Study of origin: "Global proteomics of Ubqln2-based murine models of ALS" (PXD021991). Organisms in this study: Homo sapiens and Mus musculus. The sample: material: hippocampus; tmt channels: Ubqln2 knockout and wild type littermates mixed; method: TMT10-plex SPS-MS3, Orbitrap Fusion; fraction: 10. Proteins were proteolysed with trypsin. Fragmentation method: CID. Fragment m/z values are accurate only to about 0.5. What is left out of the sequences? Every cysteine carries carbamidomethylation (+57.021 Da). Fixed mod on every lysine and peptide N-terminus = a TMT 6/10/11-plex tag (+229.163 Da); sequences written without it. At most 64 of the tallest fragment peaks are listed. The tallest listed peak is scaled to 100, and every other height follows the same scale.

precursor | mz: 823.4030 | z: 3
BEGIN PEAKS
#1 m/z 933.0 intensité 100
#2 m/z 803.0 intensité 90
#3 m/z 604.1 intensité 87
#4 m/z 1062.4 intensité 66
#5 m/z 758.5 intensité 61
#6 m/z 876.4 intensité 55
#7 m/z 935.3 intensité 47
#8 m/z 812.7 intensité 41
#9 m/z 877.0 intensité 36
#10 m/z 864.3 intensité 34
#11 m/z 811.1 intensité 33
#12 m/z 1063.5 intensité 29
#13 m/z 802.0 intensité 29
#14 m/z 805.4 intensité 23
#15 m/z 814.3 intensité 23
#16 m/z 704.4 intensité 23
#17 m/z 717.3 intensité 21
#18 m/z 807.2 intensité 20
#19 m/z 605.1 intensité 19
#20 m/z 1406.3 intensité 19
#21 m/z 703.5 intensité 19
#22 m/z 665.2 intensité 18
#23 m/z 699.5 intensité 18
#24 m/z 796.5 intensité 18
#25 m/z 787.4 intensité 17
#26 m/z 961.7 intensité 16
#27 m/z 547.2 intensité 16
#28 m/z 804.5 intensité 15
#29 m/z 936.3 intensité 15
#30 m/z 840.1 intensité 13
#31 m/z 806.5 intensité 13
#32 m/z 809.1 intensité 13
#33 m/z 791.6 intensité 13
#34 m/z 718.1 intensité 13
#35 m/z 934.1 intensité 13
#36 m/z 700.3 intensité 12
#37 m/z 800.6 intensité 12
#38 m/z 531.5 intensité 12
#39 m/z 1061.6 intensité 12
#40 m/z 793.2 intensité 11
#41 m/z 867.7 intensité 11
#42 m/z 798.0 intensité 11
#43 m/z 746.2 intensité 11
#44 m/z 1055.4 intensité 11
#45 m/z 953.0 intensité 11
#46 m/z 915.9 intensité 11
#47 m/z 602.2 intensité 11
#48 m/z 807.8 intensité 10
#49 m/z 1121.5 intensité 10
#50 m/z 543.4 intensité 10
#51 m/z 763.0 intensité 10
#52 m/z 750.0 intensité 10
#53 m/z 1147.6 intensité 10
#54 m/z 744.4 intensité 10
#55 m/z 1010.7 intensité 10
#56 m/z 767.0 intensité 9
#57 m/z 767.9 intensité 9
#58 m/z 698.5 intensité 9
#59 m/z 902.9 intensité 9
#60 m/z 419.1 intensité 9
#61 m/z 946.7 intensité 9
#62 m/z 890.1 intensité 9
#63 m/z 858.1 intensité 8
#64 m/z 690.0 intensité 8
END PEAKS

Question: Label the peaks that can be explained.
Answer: 419.1 -> y3 +DER, 547.2 -> y4 +Q, 604.1 -> y5 +G, 717.3 -> y6 +L, 864.3 -> y7 +F, 935.3 -> y8 +A, 1121.5 -> y10 +SV, 1062.4 -> b7, 803.0 -> b13++, 876.4 -> b14++ +F, 933.0 -> b15++ +L, 1147.6 -> b19++, 665.2 -> b10-H2O++, 758.5 -> b12-H2O++, 605.1 -> y5 isotope, 718.1 -> y6 isotope, 936.3 -> y8 isotope, 1063.5 -> b7 isotope

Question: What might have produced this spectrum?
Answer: AEQENNFPTSSVAFLGQDER
Est. probability: 99%

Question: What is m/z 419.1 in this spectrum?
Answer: Ion: y3. m/z: 419.1. Corresponds to the last 3 residues (DER), charge 1+.